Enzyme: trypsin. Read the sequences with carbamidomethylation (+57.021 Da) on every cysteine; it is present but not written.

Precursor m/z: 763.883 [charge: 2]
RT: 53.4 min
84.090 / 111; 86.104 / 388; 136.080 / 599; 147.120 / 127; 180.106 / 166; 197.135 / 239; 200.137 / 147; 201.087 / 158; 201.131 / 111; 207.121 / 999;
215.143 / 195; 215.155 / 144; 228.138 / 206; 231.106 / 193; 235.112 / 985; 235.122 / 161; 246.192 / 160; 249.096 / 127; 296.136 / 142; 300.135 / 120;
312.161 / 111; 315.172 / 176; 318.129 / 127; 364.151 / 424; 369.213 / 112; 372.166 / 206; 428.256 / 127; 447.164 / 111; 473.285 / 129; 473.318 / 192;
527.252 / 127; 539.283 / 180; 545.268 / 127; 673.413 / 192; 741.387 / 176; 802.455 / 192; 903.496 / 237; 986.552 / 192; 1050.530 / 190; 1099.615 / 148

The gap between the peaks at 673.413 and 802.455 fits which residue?
The step is 129.042; glutamate (E) has residue mass 129.043 and matches it.

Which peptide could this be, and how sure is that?
YAEIM(ox)TESLNIVK
Estimated probability: 0.99

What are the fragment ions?
y4 at 473.318 | y6 at 673.413 | y7 at 802.455 | y8 at 903.496 | y9 at 1050.530 | b2 at 235.112 | b3 at 364.151 | y10-64 at 1099.615 | internal-AE at 201.087 | internal-TES at 318.129

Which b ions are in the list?
b2 and b3.